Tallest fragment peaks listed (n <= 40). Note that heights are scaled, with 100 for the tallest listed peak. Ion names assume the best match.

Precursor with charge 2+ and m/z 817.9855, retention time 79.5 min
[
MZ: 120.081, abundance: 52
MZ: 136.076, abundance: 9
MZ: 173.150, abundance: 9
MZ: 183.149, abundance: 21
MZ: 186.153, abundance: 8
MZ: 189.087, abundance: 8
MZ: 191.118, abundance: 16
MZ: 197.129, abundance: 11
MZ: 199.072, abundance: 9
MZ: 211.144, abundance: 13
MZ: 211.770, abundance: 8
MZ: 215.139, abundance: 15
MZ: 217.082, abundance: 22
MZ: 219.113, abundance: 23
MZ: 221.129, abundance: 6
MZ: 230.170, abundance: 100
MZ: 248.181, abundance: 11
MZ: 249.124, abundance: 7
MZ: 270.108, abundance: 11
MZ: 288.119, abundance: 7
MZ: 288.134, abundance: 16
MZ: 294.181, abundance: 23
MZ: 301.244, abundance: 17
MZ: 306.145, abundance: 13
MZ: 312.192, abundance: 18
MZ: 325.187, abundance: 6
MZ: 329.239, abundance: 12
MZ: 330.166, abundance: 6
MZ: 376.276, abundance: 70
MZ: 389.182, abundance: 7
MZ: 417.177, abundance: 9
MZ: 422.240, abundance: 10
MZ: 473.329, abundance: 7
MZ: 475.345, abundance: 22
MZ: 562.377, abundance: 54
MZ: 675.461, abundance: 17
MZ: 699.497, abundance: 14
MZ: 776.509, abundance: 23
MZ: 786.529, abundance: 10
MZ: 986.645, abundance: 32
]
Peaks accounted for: {"376.276": "y1 +K[TMT6plex]", "475.345": "y2 +V", "562.377": "y3 +S", "675.461": "y4 +I", "776.509": "y5 +T", "986.645": "y7 +PI", "219.113": "b2 +FA", "306.145": "b3 +S", "288.134": "b3-H2O", "417.177": "b4-H2O", "191.118": "a2", "183.149": "internal-PI-CO", "189.087": "internal-SE-CO", "197.129": "internal-IT-H2O", "199.072": "internal-SE-H2O", "211.144": "internal-PI", "215.139": "internal-IT", "217.082": "internal-SE", "270.108": "internal-ASE-H2O", "288.119": "internal-ASE", "294.181": "internal-ITP-H2O", "312.192": "internal-ITP", "330.166": "internal-SEI", "120.081": "immonium F", "230.170": "tag ion"}
Candidates:
1. FASEITPITISVK[TMT6plex]: 99%
Modifications: a TMT 6/10/11-plex tag on K13
Calculated mass: 1633.9494 Da
Error: +4.3 ppm
Bonds covered: 8 of 12
Protein's organism: Mus musculus
Precursor neutral mass: 1633.956 Da
Order not fixed by the main ion series: F1-A2, E4-T6, P7-I8

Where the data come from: Source species: Mus musculus. Experimental condition: material: liver. Digest: trypsin. Recorded on Q Exactive HF.